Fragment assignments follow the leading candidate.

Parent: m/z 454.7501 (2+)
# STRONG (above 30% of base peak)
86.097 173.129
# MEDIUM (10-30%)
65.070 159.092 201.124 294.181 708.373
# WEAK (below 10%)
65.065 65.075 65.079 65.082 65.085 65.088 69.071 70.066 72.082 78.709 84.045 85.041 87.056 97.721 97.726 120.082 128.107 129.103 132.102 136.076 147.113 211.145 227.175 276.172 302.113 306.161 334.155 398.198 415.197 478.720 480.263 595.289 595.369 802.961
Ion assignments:
147.113	y1
294.181	y2
480.263	y3
595.289	y4
708.373	y5
201.124	b2
129.103	y1-18
276.172	y2-18
173.129	a2
227.175	internal-IL
302.113	internal-DW
306.161	internal-WF-28
334.155	internal-WF
415.197	internal-LDW
86.097	imm L/I
120.082	imm F
159.092	imm W
Peptide: SILDWFK (0.98)
Bond coverage: 5 of 6; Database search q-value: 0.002; From protein: ADP-ribosylation factor-like protein 8B (NEMVEDRAFT_v1g236613, A7RT65); Position in protein: 7-13; Observed mass: 907.486 Da

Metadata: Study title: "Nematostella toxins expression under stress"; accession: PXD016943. Source organism: Nematostella vectensis. Sample conditions: material: whole polyps (3 females pooled); strain: North Carolina population; treatment: control (20 °C, normal conditions). For digestion, trypsin was used. Data were collected with HCD fragmentation on Q Exactive.